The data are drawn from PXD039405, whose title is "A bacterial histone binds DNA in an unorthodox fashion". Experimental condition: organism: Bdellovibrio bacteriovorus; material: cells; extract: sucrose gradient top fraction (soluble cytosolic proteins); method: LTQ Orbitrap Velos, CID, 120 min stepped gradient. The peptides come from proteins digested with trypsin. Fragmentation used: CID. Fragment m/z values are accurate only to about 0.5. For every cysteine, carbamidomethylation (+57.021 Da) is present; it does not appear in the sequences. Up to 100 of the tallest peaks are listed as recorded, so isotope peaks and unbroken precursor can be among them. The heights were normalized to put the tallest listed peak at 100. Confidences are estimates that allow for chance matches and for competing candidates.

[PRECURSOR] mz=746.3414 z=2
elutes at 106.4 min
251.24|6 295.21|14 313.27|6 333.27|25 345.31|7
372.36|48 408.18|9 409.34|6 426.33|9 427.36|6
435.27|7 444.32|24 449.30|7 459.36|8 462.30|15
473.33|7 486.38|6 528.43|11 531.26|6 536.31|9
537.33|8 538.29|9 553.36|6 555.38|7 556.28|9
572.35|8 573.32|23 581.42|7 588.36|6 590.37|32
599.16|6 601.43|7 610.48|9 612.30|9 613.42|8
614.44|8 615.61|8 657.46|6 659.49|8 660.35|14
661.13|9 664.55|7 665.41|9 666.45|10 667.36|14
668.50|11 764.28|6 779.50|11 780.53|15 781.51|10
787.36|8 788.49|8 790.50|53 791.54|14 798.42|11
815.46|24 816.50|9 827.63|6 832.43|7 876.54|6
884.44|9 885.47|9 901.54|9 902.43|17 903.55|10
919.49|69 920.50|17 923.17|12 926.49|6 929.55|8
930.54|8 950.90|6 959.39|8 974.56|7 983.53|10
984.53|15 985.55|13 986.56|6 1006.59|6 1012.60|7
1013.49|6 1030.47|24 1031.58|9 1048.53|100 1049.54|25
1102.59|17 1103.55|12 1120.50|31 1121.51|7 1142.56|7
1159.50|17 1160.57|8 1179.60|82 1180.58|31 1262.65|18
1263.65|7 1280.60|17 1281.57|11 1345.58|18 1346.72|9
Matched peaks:
333.27 y2+
462.30 y3+
590.37 y4+
790.50 y6+
919.49 y7+
1048.53 y8+
1179.60 y9+
1280.60 y10+
313.27 b3+
573.32 b5+
815.46 b7+
902.43 b8+
1030.47 b9+
1159.50 b10+
1345.58 b11+
572.35 y4-H2O+
660.35 y5-NH3+
901.54 y7-H2O+
1262.65 y10-H2O+
295.21 b3-H2O+
426.33 b4-H2O+
555.38 b5-H2O+
556.28 b5-NH3+
798.42 b7-NH3+
884.44 b8-H2O+
1012.60 b9-H2O+
1142.56 b10-NH3+
444.32 b4+ or y3-H2O+
791.54 y6+ isotope
816.50 b7+ isotope
903.55 b8+ isotope
920.50 y7+ isotope
1031.58 b9+ isotope
1049.54 y8+ isotope
1160.57 b10+ isotope
1180.58 y9+ isotope
1281.57 y10+ isotope
1346.72 b11+ isotope
Plausible peptides:
  NPTMEELSQEWK | confident, 99%
Modifications: none
Monoisotopic mass: 1490.6711 Da
Precursor mass error: -1.9 ppm
Bonds covered: 10 of 11
From protein: Putative amidase (Bd2708, Q6MJR1)
Organism: Bdellovibrio bacteriovorus
Neutral mass: 1490.668 Da
Residues whose order the peaks leave open: N1-P2